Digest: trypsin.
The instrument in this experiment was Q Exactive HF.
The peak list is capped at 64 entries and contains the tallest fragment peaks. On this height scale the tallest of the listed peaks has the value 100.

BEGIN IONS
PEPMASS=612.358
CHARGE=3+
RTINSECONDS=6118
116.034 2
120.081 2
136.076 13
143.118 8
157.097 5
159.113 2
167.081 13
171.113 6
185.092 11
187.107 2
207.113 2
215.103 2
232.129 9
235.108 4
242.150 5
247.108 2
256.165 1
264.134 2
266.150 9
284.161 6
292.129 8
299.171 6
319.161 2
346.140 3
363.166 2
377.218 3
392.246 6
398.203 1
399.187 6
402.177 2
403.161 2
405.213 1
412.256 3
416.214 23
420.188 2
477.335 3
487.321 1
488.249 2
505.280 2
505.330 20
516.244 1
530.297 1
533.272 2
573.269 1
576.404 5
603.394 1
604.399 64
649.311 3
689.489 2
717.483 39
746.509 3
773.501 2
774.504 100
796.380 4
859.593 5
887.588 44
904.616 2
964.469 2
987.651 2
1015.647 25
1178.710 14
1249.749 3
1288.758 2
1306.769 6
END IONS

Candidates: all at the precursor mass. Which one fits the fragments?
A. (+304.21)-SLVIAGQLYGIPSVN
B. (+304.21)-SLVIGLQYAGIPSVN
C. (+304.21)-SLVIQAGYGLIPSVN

(+304.21)-SLVIGLQYAGIPSVN, candidate B.

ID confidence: 0.99
Peak identities: 232.129 y2, 319.161 y3, 416.214 y4, 392.246 b1, 505.330 b2, 604.399 b3, 717.483 b4, 774.504 b5, 887.588 b6, 1015.647 b7, 1178.710 b8, 1249.749 b9, 1306.769 b10, 116.034 y1-17, 215.103 y2-17, 398.203 y4-18, 399.187 y4-17, 487.321 b2-18, 1288.758 b10-18, 477.335 a2, 576.404 a3, 689.489 a4, 746.509 a5, 859.593 a6, 987.651 a7, 143.118 internal-IG-28, 157.097 internal-PS-28, 159.113 internal-SV-28, 167.081 internal-PS-18, 171.113 internal-IG, 185.092 internal-PS, 187.107 internal-SV, 207.113 internal-YA-28, 235.108 internal-YA, 242.150 internal-LQ, 264.134 internal-QY-28, 266.150 internal-PSV-18, 284.161 internal-PSV, 292.129 internal-QY, 299.171 internal-GLQ, 363.166 internal-QYA, 405.213 internal-LQY, 412.256 internal-IGLQ, 420.188 internal-QYAG, 136.076 imm(Y)